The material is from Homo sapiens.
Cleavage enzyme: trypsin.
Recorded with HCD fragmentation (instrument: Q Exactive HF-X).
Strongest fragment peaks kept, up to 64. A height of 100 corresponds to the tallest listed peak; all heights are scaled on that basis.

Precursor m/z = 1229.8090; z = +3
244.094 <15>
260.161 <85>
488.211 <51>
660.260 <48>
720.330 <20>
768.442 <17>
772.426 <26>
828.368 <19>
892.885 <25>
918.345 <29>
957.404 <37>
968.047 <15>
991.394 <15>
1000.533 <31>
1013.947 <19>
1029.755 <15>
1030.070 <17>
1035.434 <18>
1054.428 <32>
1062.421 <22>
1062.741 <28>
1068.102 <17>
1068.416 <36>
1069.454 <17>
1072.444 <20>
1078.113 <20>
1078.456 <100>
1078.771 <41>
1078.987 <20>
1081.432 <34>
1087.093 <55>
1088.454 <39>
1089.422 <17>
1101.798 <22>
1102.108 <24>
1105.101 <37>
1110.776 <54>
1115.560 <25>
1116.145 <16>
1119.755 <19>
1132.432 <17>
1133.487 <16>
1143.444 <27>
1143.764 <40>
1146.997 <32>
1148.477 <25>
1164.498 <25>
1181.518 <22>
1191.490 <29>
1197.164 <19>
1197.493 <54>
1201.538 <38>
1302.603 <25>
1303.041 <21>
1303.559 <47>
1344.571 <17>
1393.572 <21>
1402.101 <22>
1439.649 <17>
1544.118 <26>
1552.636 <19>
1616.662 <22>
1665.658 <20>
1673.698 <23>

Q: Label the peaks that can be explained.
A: 260.161: y2 +LQ | 488.211: b4 | 660.260: b6 +GD | 918.345: b8 +EE | 1088.454: b10 +GL | 1201.538: b11 +L | 1439.649: b13 +TH | 720.330: b13 2+ | 828.368: b15 2+ +SE | 892.885: b16 2+ +E | 957.404: b17 2+ +E | 1013.947: b18 2+ +L | 1078.456: b19 2+ +E | 1146.997: b20 2+ +H | 1069.454: b19-H2O 2+ | 1181.518: b21-H3PO4 2+ | 1303.041: b23-H3PO4 2+ | 1393.572: b24-H3PO4 2+ | 1544.118: b27-H3PO4 2+ | 1665.658: b30-H3PO4 2+ | 1197.164: prec-H3PO4 3+ | 244.094: internal QD | 1197.493: prec-H3PO4 3+ M+1

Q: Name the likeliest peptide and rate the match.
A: TRDDGDEEGLLTHSEEELEHS(ph)QDT(ph)DADDGALQ (confidence 99%)